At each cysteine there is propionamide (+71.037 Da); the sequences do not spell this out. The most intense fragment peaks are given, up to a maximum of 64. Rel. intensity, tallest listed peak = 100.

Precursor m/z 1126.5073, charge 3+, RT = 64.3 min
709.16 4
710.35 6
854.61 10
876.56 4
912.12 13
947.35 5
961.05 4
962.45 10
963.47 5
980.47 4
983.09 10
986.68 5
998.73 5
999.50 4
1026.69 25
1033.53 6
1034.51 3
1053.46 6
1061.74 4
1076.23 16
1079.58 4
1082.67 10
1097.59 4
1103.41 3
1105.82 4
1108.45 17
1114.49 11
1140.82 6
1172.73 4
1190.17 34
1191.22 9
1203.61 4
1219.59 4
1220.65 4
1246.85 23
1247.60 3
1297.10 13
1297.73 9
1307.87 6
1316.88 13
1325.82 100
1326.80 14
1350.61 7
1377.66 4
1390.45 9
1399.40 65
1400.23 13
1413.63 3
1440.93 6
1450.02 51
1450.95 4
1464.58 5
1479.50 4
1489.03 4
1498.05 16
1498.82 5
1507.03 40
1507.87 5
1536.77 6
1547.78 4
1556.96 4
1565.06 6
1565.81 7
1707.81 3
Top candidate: GGSYNTFGTLVEVSAAN[Deamidated]DKSSAWASGEYYDTK selected as M+1
Probability correct: 90%
Formula: C148H214N36O55 | Precursor neutral mass: 3376.500 Da (M+1 peak) | Residues the ladder does not order: G1-Y4, D18-K19, S21-A22, S25-K32
Peaks accounted for: b7-NH3 (710.35), y15++ (854.61), y16++ (912.12), y17++ (947.35), y8 (962.45), y8 iso1 (963.47), b10-H2O (980.47), y18++ (983.09), y19++ (1026.69), y9 (1033.53), y9 iso1 (1034.51), y20++ (1076.23), b11 (1097.59), b23++ (1172.73), y22++ (1190.17), y10 (1219.59), y23++ (1246.85), y24++ (1297.10), y25-H2O++ (1316.88), y25++ (1325.82), y12 (1377.66), y26-H2O++ or y26-NH3++ (1390.45), y26++ (1399.40), y27++ (1450.02), y13 (1464.58), y28++ (1507.03), b16-H2O (1536.77), y15 (1707.81)

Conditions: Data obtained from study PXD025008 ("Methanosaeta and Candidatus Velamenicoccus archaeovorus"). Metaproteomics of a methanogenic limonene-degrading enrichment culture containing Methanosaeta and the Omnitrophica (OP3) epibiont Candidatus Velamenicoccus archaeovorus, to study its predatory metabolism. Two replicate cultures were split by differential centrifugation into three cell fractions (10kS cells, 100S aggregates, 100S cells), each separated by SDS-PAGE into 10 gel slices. The sample: run type: fraction series; organism: Methanosaeta and Candidatus Velamenicoccus archaeovorus (enrichment culture); material: cells; medium: methanogenic medium with limonene as carbon source; extract: 10 000 S pellet (10kS cells); fraction: gel slice 04. Digested with trypsin. Mass spectrometer: LTQ Orbitrap Velos. Fragmentation method: CID. Fragments were measured at unit resolution, so match them within 0.5 m/z.